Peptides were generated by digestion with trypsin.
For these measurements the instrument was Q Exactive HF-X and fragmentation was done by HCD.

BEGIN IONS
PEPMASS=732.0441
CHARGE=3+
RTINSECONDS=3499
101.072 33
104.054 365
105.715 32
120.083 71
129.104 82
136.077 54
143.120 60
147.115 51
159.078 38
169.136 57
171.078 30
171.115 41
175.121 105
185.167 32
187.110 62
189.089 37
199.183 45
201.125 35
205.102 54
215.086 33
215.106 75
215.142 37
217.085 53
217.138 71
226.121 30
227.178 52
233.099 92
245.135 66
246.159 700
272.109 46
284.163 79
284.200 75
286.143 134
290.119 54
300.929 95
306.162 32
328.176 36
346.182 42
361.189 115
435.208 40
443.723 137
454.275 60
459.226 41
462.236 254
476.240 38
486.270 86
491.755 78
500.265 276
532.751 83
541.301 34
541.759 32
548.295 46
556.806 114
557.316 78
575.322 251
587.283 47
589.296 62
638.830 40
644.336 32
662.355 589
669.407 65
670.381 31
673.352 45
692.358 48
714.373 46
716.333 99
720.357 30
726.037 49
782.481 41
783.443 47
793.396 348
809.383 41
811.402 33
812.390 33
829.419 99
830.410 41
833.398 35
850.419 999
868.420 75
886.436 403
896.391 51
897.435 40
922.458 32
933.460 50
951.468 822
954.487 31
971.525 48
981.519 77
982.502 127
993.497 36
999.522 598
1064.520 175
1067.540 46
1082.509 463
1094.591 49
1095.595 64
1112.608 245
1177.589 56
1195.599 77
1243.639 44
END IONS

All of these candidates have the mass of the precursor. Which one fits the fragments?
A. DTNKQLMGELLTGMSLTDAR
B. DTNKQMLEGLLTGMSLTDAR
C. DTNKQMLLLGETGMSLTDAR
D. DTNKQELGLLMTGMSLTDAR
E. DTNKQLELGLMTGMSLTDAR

Answer: D

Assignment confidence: confident
Assignments: [(101.072, "immonium Q"), (104.054, "immonium M"), (143.120, "LG-CO internal"), (159.078, "TG internal"), (171.115, "LG internal"), (175.121, "y1"), (189.089, "a2"), (199.183, "LL-CO internal"), (201.125, "SL internal"), (205.102, "MT-CO internal"), (215.086, "MT-H2O internal"), (215.142, "LT internal"), (217.085, "b2"), (217.138, "LM-CO internal"), (227.178, "LL internal"), (233.099, "MT internal"), (245.135, "LM internal"), (246.159, "y2"), (272.109, "MTG-H2O internal"), (284.200, "LGL internal"), (290.119, "MTG internal"), (346.182, "LMT internal"), (361.189, "y3"), (435.208, "b8-NH3(2+)"), (443.723, "b8(2+)"), (459.226, "b4"), (462.236, "y4"), (476.240, "y9(2+)"), (491.755, "b9-NH3(2+)"), (500.265, "b9(2+)"), (532.751, "y10-H2O(2+)"), (541.759, "y10(2+)"), (548.295, "b10-NH3(2+)"), (556.806, "b10(2+)"), (557.316, "y5-H2O"), (575.322, "y5"), (587.283, "b5"), (589.296, "y11-H2O(2+)"), (662.355, "y6"), (692.358, "b13-H2O(2+)"), (716.333, "b6"), (726.037, "prec-H2O(3+)"), (793.396, "y7"), (811.402, "b7-H2O"), (812.390, "b7-NH3"), (829.419, "b7"), (833.398, "y8-NH3"), (850.419, "y8"), (868.420, "b8-H2O"), (886.436, "b8"), (933.460, "y9-H2O"), (951.468, "y9"), (971.525, "a9"), (981.519, "b9-H2O"), (982.502, "b9-NH3"), (999.522, "b9"), (1082.509, "y10"), (1094.591, "b10-H2O"), (1095.595, "b10-H2O M+1"), (1112.608, "b10"), (1177.589, "y11-H2O"), (1195.599, "y11")]